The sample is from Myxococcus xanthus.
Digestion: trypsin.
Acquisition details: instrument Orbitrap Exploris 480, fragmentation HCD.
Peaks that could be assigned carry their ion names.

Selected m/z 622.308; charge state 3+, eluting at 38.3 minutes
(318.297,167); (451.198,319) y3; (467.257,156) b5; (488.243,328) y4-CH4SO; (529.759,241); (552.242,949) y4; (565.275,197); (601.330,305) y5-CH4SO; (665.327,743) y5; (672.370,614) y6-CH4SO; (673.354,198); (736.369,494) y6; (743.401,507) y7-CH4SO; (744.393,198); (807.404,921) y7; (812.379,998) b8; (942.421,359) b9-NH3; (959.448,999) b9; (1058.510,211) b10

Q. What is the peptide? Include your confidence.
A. APANLTEDFVAALTEM[Oxidation]R
Estimated probability: 99%

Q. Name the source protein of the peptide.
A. Uncharacterized protein (BHS09_17305, A0AAE6G0G5), residues 45 to 61; it is shared, with other genes numbering 1.